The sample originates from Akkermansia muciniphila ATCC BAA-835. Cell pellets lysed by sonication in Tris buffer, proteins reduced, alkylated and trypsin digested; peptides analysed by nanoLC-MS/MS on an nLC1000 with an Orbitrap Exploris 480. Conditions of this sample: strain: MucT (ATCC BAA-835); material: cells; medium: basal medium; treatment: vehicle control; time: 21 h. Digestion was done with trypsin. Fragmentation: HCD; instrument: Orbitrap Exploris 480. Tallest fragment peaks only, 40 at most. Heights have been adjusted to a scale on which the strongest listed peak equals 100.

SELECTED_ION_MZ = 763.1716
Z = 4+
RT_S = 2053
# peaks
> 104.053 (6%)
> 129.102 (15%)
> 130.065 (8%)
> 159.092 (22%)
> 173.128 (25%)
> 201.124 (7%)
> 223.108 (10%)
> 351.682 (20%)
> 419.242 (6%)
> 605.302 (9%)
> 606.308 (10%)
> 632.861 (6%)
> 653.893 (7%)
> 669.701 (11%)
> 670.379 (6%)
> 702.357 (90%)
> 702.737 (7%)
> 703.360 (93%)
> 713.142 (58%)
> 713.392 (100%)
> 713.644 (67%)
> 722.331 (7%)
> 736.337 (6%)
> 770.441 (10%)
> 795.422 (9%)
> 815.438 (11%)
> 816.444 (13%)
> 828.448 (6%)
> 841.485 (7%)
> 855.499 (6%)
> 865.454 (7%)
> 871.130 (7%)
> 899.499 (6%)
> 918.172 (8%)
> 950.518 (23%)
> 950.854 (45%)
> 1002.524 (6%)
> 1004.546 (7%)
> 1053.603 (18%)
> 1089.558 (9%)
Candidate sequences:
#1 SLPGC(pam)SSLKPGELAVFKANLERLPAPAGR, 0.35
Precursor neutral mass: 3048.657 Da
Fragment annotation: a2 at 173.13; b2 at 201.12; b12-H2O²⁺ at 605.30; y12²⁺ at 632.86; y19³⁺ at 670.38; y20³⁺ at 702.74; y27⁴⁺ at 713.14; y27⁴⁺ M+1 at 713.39; y27⁴⁺ M+2 at 713.64; y14²⁺ at 770.44; y16²⁺ at 855.50; y26³⁺ at 918.17; y27³⁺ at 950.52; y27³⁺ M+1 at 950.85; y20²⁺ at 1053.60